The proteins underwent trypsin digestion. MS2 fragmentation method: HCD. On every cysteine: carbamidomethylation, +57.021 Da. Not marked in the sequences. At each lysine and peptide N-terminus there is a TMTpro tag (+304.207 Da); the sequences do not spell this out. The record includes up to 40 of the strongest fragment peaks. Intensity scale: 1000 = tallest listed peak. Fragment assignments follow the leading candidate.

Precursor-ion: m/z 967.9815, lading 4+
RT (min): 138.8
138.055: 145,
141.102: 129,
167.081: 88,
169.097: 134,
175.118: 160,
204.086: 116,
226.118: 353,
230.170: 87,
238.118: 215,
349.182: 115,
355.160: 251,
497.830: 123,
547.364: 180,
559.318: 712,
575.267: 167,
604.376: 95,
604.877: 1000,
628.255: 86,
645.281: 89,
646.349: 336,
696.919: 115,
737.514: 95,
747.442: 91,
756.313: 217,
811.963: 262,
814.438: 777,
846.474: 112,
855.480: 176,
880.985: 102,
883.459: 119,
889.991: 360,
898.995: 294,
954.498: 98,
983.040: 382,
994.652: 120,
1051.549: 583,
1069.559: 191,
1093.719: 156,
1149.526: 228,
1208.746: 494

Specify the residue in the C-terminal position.
Arginine, written R.

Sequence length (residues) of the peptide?
32 residues long.

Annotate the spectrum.
175.118 y1 +R; 349.182 y3 +SS; 559.318 y5 +PL; 646.349 y6 +S; 814.438 y8 +PA; 1149.526 y11 +PAS[Phospho]; 575.267 y11++; 737.514 b1 +K; 994.652 b4 +ASV; 497.830 b4++; 1093.719 b5 +V; 547.364 b5++; 1208.746 b6 +D; 604.877 b6++; 696.919 b8++ +PS; 747.442 b9++ +T; 811.963 b10++ +E; 855.480 b11++ +S; 898.995 b12++ +S; 983.040 b14++ +PA; 883.459 y9-H3PO4; 954.498 y10-H3PO4; 1051.549 y11-H3PO4; 846.474 b11-H2O++; 889.991 b12-H2O++; 141.102 int. PA-CO; 169.097 int. PA; 226.118 int. PQ; 355.160 int. PQE; 628.255 int. PQEGSE

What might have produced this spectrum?
* KASVVDPSTESSPAPQEGSEQPAS[Phospho]PASPLSSR: 99%

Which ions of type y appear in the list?
y1, y3, y5, y6, y8 and y11.

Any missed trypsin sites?
Yes: after K1 (1 in all).

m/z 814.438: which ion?
m/z 814.438 is assigned as y8, that is, the last 8 residues (PASPLSSR), charge 1+.